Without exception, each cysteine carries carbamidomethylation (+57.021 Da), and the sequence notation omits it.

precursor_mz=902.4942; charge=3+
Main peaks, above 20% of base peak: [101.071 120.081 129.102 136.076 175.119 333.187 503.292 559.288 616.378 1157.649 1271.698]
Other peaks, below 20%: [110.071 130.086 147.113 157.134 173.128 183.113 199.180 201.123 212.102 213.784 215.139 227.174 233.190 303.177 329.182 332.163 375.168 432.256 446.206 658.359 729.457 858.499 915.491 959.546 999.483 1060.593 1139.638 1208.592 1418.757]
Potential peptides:
1. AIM[+15.9949]NLVTGVTSLAFNPTTEILAVASR, good, 90%
Elemental formula: C119H201N31O38S
Monoisotopic mass: 2704.4470 Da
Explained intensity: 74%
Backbone bonds with an ion: 17 of 25
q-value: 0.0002
Source protein: U3 small nucleolar RNA-associated protein 18 homolog (Utp18, Q5SSI6)
Position in protein: 464-489
Species: Mus musculus
Stretches of unproven order: A1-M3, T7-V9, T10-A13, A24-S25
Matched peaks:
| m/z | ion |
|---|---|
| 1157.649 | y_11+ |
| 120.081 | Imm-F |
| 559.288 | b_5+ |
| 333.187 | y_3+ |
| 503.292 | y_5+ |
| 175.119 | y_1+ |
| 616.378 | y_6+ |
| 1271.698 | y_12+ |
| 658.359 | b_6+ |
| 375.168 | IM[+15.9949]N internal |
| 959.546 | y_9+ |
| 1418.757 | y_13+ |
| 858.499 | y_8+ |
| 1060.593 | y_10+ |
| 201.123 | VT internal |
| 915.491 | b_9+ |
| 212.102 | NP internal |
| 432.256 | y_4+ |
| 729.457 | y_7+ |
| 173.128 | VT-CO internal |
| 227.174 | IL internal |
| 446.206 | b_4+ |
| 332.163 | b_3+ |
| 329.182 | AVAS internal |
| 183.113 | VT-H2O internal |
| 199.180 | IL-CO internal |
| 1139.638 | y_11-H2O+ |
| 157.134 | a_2+ |

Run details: Biological source: Mus musculus. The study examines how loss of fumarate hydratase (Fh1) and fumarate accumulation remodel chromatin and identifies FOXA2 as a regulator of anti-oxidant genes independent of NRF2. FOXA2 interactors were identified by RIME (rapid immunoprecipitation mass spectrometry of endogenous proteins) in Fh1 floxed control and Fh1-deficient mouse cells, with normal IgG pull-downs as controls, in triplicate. Sample details: strain: Fh1-/- clone 1 cell line; material: cells; genotype: Fh1 knockout; time: 48 hours culture; extract: RIME immunoprecipitation, on-bead tryptic digest. Protein digestion was performed with trypsin. Which instrument and fragmentation? Q Exactive HF and HCD.